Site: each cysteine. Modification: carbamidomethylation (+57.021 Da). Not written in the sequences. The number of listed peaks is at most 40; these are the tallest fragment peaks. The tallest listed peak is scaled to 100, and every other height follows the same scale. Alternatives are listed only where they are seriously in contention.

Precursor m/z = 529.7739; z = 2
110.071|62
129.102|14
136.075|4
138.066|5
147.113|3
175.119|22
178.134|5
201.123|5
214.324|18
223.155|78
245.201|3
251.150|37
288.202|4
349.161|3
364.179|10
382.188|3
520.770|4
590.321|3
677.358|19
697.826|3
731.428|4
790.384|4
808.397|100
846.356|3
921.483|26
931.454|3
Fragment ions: y7 808.40; a2 223.16; imm H 110.07; b2 251.15; y8 921.48; y1 175.12; y6 677.36; b3-H2O 364.18; p-H2O²⁺ 520.77; y7-H2O 790.38; y5 590.32; b3 382.19
Interpretation: HIMSTTNVR [firm, 99%]
Formula: C43H75N15O14S; Calculated monoisotopic mass: 1057.5339 Da; Explained intensity: 83%; Protein match: Vesicular glutamate transporter 1 (Slc17a7, Q3TXX4); Protein's organism: Mus musculus; Measured neutral mass: 1057.533 Da; Residues the ladder does not order: T5-V8

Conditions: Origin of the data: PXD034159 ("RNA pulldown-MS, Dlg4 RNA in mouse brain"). In terms of species, the sample is from Mus musculus. The sample: material: brain lysate; extract: RNA pulldown eluate (biotin elution). Enzyme used for proteolysis: trypsin. The instrument was Q Exactive HF.